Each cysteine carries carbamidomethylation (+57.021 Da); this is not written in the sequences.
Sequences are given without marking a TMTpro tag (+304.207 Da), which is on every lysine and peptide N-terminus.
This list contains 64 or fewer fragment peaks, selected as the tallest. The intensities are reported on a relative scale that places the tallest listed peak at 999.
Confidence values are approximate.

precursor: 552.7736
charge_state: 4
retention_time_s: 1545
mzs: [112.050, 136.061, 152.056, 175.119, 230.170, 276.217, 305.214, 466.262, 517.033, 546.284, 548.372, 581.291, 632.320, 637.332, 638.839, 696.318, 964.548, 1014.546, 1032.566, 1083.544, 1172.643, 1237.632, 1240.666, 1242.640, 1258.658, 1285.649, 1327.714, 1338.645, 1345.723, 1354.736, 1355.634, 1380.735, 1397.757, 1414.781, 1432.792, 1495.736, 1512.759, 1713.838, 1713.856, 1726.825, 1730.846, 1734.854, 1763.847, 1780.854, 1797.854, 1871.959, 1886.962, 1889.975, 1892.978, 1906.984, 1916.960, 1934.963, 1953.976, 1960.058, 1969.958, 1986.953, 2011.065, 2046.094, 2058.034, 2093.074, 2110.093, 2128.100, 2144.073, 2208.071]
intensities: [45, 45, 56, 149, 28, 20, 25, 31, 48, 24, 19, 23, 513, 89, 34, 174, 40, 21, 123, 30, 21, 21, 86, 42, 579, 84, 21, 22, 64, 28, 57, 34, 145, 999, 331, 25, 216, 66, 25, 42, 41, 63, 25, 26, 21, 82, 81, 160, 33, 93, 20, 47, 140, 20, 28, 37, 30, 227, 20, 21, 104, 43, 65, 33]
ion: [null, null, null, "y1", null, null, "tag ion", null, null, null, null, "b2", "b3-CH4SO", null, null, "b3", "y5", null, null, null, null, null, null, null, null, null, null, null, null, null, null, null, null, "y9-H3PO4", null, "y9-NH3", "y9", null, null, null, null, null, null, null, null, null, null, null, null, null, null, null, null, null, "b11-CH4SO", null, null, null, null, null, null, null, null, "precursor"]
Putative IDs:
  M(+15.99)EDPQRS(+79.97)QNKDR, 90%
Modified residues: oxidation on M1 and phosphorylation on S7 | Molecular formula: C74[13C]14H149N24[15N]4O33PS | Calculated monoisotopic mass: 2207.0651 Da | Matched intensity: 38% | Protein match: Ephexin-1 (Ngef, Q8CHT1) | Organism: Mus musculus | Measured neutral mass: 2207.065 Da

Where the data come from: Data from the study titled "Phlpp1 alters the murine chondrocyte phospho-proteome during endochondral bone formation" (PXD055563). The sample derives from Mus musculus. Proteins were proteolysed with trypsin. Instrument | Orbitrap Fusion Lumos.